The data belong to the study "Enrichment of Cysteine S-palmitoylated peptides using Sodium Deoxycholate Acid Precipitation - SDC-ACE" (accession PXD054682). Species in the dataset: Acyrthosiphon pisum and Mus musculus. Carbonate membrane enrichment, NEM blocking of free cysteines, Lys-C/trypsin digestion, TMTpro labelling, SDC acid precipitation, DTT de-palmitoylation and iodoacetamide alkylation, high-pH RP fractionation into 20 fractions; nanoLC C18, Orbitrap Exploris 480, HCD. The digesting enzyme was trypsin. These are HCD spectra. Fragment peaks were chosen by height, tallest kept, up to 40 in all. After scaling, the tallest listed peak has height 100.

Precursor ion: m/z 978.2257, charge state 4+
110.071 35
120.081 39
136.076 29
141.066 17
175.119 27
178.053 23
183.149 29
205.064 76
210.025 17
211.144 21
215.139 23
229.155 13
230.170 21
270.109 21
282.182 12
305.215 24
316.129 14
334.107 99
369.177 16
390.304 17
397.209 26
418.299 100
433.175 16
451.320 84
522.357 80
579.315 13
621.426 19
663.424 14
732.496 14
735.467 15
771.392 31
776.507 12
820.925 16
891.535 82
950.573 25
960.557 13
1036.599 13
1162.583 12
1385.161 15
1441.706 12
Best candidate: M[Oxidation]GEVPLADSILC[Carbamidomethyl]DGLTDAFHNYHMGITAENVAK[TMTpro]
Confidence: 90%
Alternatives: none in contention
Molecular formula: C163[13C]7H266N42[15N]2O55S3 | Mass error: +0.7 ppm | Intensity explained: 60% | Bonds covered: 8 of 32 | Organism: Mus musculus | Measured neutral mass: 3908.874 Da | Residues the ladder does not order: M1-G2, P5-I26, T27-E29
Peak annotations:
| m/z | ion |
|---|---|
| 110.071 | imm. H |
| 120.081 | imm. F |
| 136.076 | imm. Y |
| 141.066 | b2-64 |
| 183.149 | int(PL-28) |
| 205.064 | b2 |
| 211.144 | int(PL) |
| 215.139 | int(LT) |
| 270.109 | b3-64 |
| 282.182 | int(PLA) |
| 305.215 | whole tag |
| 334.107 | b3 |
| 369.177 | b4-64 |
| 397.209 | int(PLAD) |
| 433.175 | b4 |
| 451.320 | y1 |
| 522.357 | y2 |
| 579.315 | b6-64 |
| 621.426 | y3 |
| 735.467 | y4 |
| 1036.599 | y7 |